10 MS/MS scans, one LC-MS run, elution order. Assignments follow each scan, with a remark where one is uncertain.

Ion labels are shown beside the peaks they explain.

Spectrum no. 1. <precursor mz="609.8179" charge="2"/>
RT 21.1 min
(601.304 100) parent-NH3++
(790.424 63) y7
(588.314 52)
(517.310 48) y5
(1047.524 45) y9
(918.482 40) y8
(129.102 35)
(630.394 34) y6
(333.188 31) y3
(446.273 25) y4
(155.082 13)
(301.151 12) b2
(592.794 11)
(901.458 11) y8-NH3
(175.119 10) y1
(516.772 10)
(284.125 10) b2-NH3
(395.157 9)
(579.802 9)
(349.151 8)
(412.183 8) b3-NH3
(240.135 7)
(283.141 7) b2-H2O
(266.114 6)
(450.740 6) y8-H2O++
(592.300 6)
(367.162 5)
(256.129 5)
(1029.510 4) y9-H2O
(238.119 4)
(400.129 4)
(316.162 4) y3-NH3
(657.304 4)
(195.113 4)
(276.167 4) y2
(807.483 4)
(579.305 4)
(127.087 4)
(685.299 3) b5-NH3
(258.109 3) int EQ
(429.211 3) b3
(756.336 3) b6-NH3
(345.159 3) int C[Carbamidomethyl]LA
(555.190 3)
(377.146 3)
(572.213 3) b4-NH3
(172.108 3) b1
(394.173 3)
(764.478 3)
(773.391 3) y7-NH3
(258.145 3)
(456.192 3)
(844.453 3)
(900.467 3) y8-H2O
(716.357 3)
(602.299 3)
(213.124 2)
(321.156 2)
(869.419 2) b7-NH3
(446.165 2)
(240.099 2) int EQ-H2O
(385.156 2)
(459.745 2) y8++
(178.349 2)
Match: [Carbamyl]-KEQC[Carbamidomethyl]LALGTR
Confidence: favoured
Lower-ranked matches: K[Carbamyl]EQC[Carbamidomethyl]LALGTR (outside chance)
The site of the modification is ambiguous.

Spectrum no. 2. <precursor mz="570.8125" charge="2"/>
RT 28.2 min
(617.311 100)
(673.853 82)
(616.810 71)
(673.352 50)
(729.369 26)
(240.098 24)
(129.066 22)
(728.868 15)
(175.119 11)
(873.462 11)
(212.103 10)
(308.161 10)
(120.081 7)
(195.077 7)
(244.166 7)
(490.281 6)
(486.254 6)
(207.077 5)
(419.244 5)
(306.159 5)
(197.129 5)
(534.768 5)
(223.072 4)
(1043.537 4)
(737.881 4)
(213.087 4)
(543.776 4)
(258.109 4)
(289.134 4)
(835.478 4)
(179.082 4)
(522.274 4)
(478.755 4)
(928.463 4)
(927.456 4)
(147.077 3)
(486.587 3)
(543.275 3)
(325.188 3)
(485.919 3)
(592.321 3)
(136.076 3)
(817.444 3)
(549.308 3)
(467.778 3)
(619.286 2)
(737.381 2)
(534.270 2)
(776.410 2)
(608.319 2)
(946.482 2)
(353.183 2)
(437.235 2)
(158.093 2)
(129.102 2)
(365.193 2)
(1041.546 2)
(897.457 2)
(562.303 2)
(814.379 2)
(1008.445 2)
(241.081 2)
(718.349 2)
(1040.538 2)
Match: unassigned

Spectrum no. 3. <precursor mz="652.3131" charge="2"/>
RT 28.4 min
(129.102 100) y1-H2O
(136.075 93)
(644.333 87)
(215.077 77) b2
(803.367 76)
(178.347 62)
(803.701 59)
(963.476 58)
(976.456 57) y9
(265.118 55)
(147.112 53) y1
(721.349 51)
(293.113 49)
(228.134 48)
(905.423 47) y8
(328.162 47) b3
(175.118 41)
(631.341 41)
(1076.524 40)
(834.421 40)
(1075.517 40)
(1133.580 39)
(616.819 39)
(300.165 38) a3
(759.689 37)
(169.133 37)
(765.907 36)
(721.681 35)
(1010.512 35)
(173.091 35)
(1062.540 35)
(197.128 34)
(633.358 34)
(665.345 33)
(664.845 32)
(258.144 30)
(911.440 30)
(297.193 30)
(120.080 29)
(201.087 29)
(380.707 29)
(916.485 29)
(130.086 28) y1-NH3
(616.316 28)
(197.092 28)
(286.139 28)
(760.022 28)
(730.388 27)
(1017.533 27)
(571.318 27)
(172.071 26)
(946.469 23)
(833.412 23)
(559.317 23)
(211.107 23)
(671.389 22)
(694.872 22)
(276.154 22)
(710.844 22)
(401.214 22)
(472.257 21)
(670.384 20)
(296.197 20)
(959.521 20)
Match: [Carbamyl]-GNLASENVDDVK
Confidence: uncertain
Lower-ranked matches: -

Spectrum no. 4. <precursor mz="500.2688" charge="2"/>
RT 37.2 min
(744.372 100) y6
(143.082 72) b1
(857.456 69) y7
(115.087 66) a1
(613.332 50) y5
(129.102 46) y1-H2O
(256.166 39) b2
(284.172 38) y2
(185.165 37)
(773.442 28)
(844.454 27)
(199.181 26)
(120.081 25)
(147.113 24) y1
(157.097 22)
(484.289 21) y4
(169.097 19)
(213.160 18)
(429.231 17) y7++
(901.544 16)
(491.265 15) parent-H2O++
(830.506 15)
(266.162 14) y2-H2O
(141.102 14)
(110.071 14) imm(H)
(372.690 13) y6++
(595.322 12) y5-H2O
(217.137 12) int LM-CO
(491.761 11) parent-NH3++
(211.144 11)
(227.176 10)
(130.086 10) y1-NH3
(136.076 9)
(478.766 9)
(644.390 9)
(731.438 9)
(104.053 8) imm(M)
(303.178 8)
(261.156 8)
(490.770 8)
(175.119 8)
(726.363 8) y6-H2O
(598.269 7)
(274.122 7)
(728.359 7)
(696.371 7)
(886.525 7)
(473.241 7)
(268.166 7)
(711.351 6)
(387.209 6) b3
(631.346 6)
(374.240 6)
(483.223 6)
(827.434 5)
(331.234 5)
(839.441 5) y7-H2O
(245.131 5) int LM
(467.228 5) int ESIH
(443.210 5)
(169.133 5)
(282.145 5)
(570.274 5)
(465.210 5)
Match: [Carbamyl]-VLMESIHK
Confidence: probable
Lower-ranked matches: -
Precursor mass error: +1.1 ppm; Matched intensity: 61%

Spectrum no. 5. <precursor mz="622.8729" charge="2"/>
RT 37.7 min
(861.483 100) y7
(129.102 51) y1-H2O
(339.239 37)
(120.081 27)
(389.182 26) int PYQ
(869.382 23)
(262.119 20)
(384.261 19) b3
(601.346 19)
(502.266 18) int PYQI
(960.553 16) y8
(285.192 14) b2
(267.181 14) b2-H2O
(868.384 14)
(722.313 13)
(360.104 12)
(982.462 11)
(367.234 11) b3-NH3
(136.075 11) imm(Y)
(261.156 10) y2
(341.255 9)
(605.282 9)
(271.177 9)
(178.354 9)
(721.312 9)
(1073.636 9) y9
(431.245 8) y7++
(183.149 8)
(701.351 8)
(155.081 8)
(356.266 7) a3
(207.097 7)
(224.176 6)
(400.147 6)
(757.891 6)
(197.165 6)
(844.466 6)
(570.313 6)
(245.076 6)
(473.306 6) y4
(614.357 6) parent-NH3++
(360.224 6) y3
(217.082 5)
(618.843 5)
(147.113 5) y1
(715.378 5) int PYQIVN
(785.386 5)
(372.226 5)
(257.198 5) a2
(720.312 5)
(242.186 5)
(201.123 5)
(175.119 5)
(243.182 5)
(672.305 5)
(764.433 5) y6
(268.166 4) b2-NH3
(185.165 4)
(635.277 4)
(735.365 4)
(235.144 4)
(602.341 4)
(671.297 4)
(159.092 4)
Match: [Carbamyl]-KLVPYQIVNK
Confidence: favoured
Lower-ranked matches: K[Carbamyl]LVPYQIVNK (outside chance)
The site of the modification is ambiguous.

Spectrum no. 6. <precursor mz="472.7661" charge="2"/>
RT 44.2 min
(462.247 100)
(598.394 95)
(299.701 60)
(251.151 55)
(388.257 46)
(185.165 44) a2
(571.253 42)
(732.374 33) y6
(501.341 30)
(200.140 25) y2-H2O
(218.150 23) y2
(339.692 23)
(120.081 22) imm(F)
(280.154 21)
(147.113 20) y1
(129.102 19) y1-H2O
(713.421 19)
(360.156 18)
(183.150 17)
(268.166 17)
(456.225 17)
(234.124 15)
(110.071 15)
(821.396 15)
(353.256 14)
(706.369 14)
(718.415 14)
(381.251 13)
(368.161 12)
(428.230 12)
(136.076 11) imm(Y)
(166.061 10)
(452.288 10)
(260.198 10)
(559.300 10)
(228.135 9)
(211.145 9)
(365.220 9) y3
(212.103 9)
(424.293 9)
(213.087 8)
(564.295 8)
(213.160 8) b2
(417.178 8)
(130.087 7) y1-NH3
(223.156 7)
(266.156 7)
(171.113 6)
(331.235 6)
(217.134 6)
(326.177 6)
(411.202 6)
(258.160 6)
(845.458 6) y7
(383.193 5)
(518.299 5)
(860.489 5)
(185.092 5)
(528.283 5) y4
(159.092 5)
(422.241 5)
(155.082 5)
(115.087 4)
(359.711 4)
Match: VIGFYFAK
Confidence: probable
Lower-ranked matches: -
Precursor mass error: +1.0 ppm; Matched intensity: 21%

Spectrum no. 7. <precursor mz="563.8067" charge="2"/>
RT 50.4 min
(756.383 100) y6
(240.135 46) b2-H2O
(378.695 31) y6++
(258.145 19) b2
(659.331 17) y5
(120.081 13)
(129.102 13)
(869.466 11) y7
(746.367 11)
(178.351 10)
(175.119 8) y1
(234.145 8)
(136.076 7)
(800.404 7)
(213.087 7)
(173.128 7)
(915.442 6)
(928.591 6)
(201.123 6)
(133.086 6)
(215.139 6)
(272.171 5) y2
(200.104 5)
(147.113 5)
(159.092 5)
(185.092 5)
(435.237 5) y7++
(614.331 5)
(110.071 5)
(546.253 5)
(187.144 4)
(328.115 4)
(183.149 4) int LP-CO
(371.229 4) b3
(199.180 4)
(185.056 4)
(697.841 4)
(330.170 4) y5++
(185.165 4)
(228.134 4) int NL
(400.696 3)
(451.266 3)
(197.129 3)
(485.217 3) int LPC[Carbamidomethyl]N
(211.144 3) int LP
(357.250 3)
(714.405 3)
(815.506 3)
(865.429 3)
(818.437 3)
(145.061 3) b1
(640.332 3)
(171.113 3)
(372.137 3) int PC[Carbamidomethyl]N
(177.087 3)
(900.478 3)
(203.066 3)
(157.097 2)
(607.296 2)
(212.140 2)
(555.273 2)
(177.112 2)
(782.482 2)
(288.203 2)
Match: [Carbamyl]-TILPC[Carbamidomethyl]NLPR
Confidence: probable
Lower-ranked matches: -
Precursor mass error: +2.1 ppm; Matched intensity: 55%

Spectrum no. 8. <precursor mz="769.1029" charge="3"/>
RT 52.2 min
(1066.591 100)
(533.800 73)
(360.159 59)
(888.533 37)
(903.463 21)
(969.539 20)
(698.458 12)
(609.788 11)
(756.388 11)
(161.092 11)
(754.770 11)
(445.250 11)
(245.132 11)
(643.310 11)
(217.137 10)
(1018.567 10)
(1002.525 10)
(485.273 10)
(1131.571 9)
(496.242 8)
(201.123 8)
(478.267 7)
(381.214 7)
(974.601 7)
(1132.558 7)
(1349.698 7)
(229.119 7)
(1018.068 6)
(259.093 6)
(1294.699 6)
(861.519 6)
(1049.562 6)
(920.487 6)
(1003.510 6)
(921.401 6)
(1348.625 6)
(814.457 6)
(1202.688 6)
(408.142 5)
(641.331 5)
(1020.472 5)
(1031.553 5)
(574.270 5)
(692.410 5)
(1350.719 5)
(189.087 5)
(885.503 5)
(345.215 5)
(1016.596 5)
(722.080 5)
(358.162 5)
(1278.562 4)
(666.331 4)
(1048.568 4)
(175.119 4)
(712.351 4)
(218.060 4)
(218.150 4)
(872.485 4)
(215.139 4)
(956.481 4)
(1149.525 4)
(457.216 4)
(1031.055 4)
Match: no confident match

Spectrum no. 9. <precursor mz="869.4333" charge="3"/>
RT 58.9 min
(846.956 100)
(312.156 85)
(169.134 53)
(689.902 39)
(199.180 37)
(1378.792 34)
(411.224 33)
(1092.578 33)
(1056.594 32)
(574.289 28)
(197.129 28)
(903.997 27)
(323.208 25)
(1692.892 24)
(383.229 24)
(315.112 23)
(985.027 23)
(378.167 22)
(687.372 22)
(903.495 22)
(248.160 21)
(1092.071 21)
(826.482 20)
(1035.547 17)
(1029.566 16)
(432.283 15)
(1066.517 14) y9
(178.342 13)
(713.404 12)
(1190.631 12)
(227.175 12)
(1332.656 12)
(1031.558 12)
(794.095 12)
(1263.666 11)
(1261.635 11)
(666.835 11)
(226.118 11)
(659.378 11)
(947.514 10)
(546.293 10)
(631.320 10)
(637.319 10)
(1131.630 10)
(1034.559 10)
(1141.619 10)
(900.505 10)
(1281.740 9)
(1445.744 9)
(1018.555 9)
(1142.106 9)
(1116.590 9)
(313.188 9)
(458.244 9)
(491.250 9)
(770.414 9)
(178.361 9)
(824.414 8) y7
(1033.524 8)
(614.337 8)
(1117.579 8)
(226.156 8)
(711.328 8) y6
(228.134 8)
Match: ASVQSQLPQPEFNLNQLNGMFSR selected as M+1
Confidence: uncertain
Lower-ranked matches: -

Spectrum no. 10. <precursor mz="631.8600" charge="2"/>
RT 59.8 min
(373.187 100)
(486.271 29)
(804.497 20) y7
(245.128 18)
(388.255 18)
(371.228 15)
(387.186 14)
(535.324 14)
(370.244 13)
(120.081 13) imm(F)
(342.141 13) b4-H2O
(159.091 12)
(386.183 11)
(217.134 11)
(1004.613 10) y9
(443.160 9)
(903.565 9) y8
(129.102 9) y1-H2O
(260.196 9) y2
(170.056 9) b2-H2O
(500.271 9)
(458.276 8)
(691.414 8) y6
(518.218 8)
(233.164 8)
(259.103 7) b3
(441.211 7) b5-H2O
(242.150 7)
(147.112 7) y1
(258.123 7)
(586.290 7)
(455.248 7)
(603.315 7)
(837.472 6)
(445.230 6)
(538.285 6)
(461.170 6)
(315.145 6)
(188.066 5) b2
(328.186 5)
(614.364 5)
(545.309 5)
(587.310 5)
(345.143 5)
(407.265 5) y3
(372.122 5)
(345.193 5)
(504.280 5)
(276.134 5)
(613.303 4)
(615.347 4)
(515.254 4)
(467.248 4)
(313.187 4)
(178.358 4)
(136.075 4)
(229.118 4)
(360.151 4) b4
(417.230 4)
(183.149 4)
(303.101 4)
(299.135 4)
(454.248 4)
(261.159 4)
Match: [Carbamyl]-SGATVINGLFLK
Confidence: probable
Lower-ranked matches: -
Precursor mass error: +1.9 ppm; Matched intensity: 23%; From protein: Geranylgeranyl diphosphate reductase, chloroplastic (CHLP, Q9CA67)

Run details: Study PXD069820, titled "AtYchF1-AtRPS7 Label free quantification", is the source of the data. The sample comes from Arabidopsis thaliana. Enzymatic digestion was performed using trypsin. How were the spectra acquired? On Orbitrap Fusion Lumos, using HCD.